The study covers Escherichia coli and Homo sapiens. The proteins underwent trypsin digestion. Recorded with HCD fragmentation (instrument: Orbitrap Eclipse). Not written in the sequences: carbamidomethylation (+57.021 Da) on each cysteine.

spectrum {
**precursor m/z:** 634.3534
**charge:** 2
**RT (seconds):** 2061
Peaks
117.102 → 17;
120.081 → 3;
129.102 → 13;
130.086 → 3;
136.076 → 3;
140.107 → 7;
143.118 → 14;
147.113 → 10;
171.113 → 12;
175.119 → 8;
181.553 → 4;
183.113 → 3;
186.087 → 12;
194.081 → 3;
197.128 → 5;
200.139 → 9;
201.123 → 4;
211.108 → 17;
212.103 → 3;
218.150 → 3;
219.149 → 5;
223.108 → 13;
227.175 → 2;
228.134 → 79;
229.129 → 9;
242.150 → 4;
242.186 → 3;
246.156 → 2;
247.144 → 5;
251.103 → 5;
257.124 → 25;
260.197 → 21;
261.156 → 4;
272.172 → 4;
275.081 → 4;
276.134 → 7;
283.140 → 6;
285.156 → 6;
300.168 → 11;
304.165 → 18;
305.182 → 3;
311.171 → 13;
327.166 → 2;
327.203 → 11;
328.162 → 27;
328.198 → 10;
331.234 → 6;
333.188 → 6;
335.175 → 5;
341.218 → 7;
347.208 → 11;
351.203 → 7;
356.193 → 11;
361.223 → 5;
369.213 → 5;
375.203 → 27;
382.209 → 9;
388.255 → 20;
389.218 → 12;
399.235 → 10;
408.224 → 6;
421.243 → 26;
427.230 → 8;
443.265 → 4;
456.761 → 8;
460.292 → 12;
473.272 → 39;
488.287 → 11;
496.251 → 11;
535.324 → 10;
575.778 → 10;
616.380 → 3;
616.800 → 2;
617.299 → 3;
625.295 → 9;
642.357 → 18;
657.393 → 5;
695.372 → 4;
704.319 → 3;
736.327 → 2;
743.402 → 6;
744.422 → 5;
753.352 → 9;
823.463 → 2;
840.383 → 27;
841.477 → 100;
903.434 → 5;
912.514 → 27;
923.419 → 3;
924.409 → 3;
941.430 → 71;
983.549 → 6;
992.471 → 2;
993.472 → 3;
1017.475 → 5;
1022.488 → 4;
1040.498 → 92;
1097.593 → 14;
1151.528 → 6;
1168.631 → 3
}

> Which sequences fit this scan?
VAGGAAPSK[Propionyl]PASAK (strong)

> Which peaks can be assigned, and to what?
[(129.102, "y1-18"), (130.086, "y1-17"), (143.118, "a2"), (147.113, "y1"), (171.113, "b2"), (186.087, "int. AGG"), (200.139, "a3"), (201.123, "y2-17"), (218.150, "y2"), (228.134, "b3"), (257.124, "int. AGGA"), (285.156, "b4"), (305.182, "y3"), (327.166, "int. AAPS"), (328.198, "a5"), (351.203, "int. PSK[Propionyl]-18"), (356.193, "b5"), (369.213, "int. PSK[Propionyl]"), (389.218, "b9-18(2+)"), (399.235, "a6"), (421.243, "y8(2+)"), (427.230, "b6"), (456.761, "y9(2+)"), (473.272, "y5"), (657.393, "y6"), (744.422, "y7"), (823.463, "y8-18"), (841.477, "y8"), (912.514, "y9"), (983.549, "y10"), (1097.593, "y12"), (1168.631, "y13")]

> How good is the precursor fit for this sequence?
Error -0.8 ppm vs. calculated m/z 634.3539.